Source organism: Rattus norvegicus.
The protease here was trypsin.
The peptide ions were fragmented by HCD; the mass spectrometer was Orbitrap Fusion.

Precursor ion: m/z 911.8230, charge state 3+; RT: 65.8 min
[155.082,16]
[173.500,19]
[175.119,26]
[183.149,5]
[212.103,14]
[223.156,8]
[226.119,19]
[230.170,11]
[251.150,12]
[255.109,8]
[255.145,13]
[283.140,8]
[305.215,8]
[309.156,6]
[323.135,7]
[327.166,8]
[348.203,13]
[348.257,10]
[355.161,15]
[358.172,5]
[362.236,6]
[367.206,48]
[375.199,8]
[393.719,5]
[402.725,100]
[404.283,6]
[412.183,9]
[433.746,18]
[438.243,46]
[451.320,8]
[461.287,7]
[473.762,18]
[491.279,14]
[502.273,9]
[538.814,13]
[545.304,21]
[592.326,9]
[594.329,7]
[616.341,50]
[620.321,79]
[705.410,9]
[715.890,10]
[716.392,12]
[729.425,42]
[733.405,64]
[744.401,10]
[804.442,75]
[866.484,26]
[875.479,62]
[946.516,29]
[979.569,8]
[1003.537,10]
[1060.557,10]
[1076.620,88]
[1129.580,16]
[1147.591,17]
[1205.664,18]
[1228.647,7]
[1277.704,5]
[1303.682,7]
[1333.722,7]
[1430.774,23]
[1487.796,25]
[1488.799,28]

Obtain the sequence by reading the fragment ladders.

Precursor m/z = 911.8230, charge = 3+, neutral mass = 2732.447 Da.

y ions, from the C-terminus, starting at water plus a proton (19.018):
y1 175.119: +156.101 = R
y3 375.199: +200.080 = a gap that may be A + E (this step gives no order)
y5 545.304: +170.105 = a gap that may be A + V, or G + L/I (this step gives no order)
y6 616.341: +71.037 = A
y7 729.425: +113.084 = L/I
y8 866.484: +137.059 = H
y9 979.569: +113.085 = L/I
y10 1076.620: +97.051 = P
y11 1205.664: +129.044 = E
y 1333.722: +128.058 = a gap that may be Q, or A + G (this step gives no order)
y 1430.774: +97.052 = P
y 1487.796: +57.022 = G
Subtracting the last y ion from MH+: 1245.66 = an unresolved gap

Starting from a proton (1.007), the b series reads from the N-terminus:
b1 362.236: +361.229 = G with the terminal +304.21
b2 491.279: +129.043 = E
b3 620.321: +129.042 = E
b4 733.405: +113.084 = L/I
b5 804.442: +71.037 = A
b6 875.479: +71.037 = A
b7 946.516: +71.037 = A
b8 1003.537: +57.021 = G
b9 1060.557: +57.020 = G
b10 1147.591: +87.034 = S
b 1303.682: +156.091 = a gap that may be R, or G + V (this step gives no order)

The complement of y 1487.796 lies 99.07 from b 1147.591: V

Reading, N- to C-terminus: (tmtpro)-GEELAAAGGSVGP[128.058 Da]EPLHLA[170.105 Da][200.080 Da]R (unresolved stretches are given as masses). I and L are not distinguished.

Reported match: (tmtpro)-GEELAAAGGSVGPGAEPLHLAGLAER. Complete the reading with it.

GA weighs 128.059, for the gap of 128.058.
GL weighs 170.106, for the gap of 170.105.
AE weighs 200.080, for the gap of 200.080.
Calculated mass 2732.442 Da; observed 2732.447 Da.

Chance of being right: 99%
Fragment matches: internal GP (155.08), y1 (175.12), internal GPG (212.10), internal LH-CO (223.16), internal PGA (226.12), internal LH (251.15), internal GPGA (283.14), intact tag (305.22), internal PLH (348.20), internal PGAE (355.16), y3-NH3 (358.17), b1 (362.24), y3 (375.20), y8++ (433.75), internal PLHL (461.29), b2 (491.28), y10++ (538.81), y5 (545.30), a3 (592.33), y11-H2O++ (594.33), y6 (616.34), b3 (620.32), a4 (705.41), y14++ (715.89), y14++ isotope (716.39), y7 (729.43), b4 (733.41), y15++ (744.40), b5 (804.44), y8 (866.48), b6 (875.48), b7 (946.52), y9 (979.57), b8 (1003.54), b9 (1060.56), y10 (1076.62), b10-H2O (1129.58), b10 (1147.59), y11 (1205.66), b11-H2O (1228.65), b12 (1303.68), y13 (1333.72), y14 (1430.77), y15 (1487.80), y15 isotope (1488.80)